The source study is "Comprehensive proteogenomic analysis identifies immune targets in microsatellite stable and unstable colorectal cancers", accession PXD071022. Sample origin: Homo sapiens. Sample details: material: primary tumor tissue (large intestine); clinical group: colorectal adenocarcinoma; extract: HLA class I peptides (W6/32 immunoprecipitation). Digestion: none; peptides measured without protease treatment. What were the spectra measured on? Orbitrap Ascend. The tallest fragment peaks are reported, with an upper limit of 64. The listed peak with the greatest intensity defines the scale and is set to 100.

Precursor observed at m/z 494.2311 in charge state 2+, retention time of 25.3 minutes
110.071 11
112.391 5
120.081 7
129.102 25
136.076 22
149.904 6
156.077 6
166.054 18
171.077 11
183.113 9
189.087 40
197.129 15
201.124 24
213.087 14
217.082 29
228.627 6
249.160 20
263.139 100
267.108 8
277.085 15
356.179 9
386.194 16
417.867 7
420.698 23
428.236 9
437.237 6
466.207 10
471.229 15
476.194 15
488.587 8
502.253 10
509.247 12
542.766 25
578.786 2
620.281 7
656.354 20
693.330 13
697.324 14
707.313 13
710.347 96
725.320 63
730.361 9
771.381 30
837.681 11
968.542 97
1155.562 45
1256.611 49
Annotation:
263.139,y2
725.320,b7
189.087,a2
771.381,y7
217.082,b2
656.354,y6
386.194,y7^2+
697.324,a7
707.313,b7-H2O
110.071,immonium H
120.081,immonium F
Possible identities:
1) SEDGKAHPF, near certain
Modifications: none; Theoretical neutral mass: 986.4458 Da; Matched intensity: 34%; Backbone bonds with an ion: 3 of 8; Protein: PDZ and LIM domain protein 3 (PDLIM3, Q53GG5); Location: 93-101; Species: Homo sapiens; Observed mass: 986.448 Da